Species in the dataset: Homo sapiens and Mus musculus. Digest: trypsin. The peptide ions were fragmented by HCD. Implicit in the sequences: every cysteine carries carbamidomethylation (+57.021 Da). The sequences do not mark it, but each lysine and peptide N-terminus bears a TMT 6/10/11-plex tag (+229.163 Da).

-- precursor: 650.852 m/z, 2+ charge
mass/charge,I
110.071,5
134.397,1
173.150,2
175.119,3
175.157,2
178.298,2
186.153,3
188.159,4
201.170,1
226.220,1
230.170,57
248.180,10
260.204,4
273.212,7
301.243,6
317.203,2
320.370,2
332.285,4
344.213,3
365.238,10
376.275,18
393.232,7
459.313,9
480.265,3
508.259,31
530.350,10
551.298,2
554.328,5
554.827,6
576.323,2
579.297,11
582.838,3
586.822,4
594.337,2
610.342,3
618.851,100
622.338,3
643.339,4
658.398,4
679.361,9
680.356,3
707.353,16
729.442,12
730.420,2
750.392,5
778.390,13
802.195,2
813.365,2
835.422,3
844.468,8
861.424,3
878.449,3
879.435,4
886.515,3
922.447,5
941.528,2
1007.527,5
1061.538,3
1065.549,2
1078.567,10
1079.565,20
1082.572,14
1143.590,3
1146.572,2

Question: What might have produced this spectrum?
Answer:
1. YDAQAM(ox)K [0.99]

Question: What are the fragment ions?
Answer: {"intact tag": 230.170, "a1": 365.238, "y1": 376.275, "b1": 393.232, "y2-CH4SO": 459.313, "a2": 480.265, "b2": 508.259, "y3-CH4SO": 530.350, "a3": 551.298, "b3": 579.297, "precursor-CH4SO++": 618.851, "a4": 679.361, "b4": 707.353, "y5-CH4SO": 729.442, "a5": 750.392, "b5": 778.390, "y6-CH4SO": 844.468, "b6-CH4SO": 861.424}